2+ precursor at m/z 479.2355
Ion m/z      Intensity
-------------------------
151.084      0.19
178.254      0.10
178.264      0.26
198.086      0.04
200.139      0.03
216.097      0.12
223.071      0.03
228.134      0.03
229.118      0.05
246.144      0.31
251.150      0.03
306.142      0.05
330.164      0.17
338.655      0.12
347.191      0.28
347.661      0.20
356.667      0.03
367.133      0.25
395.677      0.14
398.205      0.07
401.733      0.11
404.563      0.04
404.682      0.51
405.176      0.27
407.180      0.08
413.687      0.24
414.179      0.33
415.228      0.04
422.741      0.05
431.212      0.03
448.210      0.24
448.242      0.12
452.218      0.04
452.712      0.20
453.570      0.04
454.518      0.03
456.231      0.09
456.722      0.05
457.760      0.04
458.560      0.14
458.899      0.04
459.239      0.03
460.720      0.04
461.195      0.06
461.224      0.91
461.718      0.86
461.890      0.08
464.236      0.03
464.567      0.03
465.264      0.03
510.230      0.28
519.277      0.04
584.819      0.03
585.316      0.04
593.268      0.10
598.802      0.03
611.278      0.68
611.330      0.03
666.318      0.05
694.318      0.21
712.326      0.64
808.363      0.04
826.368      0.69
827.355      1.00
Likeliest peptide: HTAEATTNL
Conf.: 99%
Formula: C39H64N12O16 | Calculated monoisotopic mass: 956.4563 Da | Intensity explained: 46% | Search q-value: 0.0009 | Species: Homo sapiens | Measured neutral mass: 956.456 Da | Residues the ladder does not order: H1-E4
Peak labels:
* 198.086 = internal TN-18
* 216.097 = internal TN
* 228.134 = y2-18
* 229.118 = y2-17
* 246.144 = y2
* 306.142 = b6^2
* 330.164 = y3-17
* 347.191 = y3
* 347.661 = b7-18^2
* 356.667 = b7^2
* 404.682 = b8-18^2
* 405.176 = b8-17^2
* 413.687 = b8^2
* 431.212 = y4-17
* 448.242 = y4
* 510.230 = b5
* 519.277 = y5
* 593.268 = b6-18
* 611.278 = b6
* 694.318 = b7-18
* 712.326 = b7
* 808.363 = b8-18
* 826.368 = b8

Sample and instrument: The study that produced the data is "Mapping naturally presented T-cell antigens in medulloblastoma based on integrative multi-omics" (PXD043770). Organism: Homo sapiens. Sample conditions: material: brain tumor tissue; clinical group: medulloblastoma; extract: HLA class I immunoprecipitation (W6/32). Undigested sample; no protease applied. Precursors were fragmented using CID; instrument: Orbitrap Fusion Lumos.